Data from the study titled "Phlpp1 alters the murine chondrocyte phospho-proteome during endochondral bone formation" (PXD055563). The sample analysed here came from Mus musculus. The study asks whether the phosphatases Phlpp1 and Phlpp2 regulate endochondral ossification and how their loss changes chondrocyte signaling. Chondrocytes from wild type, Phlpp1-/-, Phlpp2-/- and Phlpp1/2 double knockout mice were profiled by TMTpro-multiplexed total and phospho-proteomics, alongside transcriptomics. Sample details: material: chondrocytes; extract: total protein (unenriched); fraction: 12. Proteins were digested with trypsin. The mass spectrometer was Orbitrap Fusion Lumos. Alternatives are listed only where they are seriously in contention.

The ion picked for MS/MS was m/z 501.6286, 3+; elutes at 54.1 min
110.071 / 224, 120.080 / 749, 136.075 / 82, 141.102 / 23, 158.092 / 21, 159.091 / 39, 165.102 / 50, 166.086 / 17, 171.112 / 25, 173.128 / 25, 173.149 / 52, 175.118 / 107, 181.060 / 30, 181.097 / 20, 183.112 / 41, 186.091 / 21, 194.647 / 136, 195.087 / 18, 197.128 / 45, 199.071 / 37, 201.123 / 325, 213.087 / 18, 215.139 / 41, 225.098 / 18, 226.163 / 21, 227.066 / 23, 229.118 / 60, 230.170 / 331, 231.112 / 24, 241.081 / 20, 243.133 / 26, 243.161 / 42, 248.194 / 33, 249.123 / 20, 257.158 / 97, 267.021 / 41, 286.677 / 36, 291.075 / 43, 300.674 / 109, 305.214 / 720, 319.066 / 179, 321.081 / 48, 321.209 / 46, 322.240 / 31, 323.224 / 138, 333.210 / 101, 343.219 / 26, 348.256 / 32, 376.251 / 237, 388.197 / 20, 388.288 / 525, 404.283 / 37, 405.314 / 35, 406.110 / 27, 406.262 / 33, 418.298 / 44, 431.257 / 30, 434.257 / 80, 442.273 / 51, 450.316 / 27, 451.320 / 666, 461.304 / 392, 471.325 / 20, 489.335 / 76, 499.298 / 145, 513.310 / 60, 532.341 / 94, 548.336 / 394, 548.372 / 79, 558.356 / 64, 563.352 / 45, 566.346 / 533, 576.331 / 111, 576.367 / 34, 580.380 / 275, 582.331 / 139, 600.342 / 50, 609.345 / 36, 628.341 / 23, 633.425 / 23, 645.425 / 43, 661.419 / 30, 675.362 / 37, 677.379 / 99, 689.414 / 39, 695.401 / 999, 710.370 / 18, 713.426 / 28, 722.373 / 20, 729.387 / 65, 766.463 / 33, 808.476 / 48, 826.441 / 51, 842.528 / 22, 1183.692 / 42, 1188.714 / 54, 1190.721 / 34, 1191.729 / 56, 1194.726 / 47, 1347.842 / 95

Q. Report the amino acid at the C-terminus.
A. Lysine [K].

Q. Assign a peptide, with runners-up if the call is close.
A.
- FK[TMTpro]DLEDK[TMTpro] [fairly confident]

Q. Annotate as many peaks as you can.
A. immonium F at 120.080; y1++ at 226.163; whole tag at 305.214; y1 at 451.320; y2-H2O at 548.336; b2-NH3 at 563.352; y2 at 566.346; b2 at 580.380; internal K[TMTpro]DL at 661.419; y3-H2O at 677.379; b3 at 695.401; b4 at 808.476

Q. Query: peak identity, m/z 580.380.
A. m/z 580.380 is labelled b2, which refers to the first 2 residues (FK), charge 1+.

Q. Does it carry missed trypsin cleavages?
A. 1, located after K2.

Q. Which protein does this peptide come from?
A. Ubiquitin carboxyl-terminal hydrolase 14 (Usp14, Q9JMA1), residues 374 to 380.

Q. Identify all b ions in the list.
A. b2, b3 and b4.